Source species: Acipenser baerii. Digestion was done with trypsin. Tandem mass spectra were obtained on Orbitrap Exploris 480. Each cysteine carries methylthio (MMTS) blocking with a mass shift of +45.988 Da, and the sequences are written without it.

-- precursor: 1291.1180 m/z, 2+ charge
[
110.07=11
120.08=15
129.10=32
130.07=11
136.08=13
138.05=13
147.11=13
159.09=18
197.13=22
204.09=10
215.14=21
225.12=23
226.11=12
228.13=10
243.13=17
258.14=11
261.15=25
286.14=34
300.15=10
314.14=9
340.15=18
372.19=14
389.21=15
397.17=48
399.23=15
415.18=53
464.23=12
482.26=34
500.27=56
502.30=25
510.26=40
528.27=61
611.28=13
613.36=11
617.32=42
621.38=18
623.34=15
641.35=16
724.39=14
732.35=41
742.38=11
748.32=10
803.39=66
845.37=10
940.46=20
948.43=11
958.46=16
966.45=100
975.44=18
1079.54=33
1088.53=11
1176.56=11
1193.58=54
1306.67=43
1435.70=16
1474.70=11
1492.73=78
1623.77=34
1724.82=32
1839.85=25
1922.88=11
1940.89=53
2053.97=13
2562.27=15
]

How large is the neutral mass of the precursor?
In daltons, 2580.221, from (m/z − 1.00728) × 2.

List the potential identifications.
  ELDGLITDTMGELNIYADDLQNK (99%)

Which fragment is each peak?
y8 966.45
y13 1492.73
y7 803.39
b5 528.27
a5 500.27
y10 1193.58
b4 415.18
y17 1940.89
b4-H2O 397.17
y11 1306.67
y5 617.32
y6 732.35
b5-H2O 510.26
int. LDG 286.14
y14 1623.77
y9 1079.54
y15 1724.82
y16 1839.85
y2 261.15
y4 502.30
b2-H2O 225.12
a2 215.14
b9-H2O 940.46
b3-H2O 340.15
b2 243.13
y12 1435.70
b6 641.35
int. LDGL 399.23
y3 389.21
b6-H2O 623.34
b7-H2O 724.39
y3-NH3 372.19
imm Y 136.08
y18 2053.97
y8-H2O 948.43
y17-H2O 1922.88
y10-NH3 1176.56

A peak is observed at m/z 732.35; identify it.
m/z 732.35 is identified as y6, representing the last 6 residues (DDLQNK), charge 1+.

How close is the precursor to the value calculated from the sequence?
Error in ppm: -2.0 (calculated m/z 1291.1205).

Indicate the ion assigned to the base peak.
m/z 966.45 is due to y8, that is, the last 8 residues (YADDLQNK), charge 1+.

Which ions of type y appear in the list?
y2, y3, y4, y5, y6, y7, y8, y9, y10, y11, y12, y13, y14, y15, y16, y17 and y18.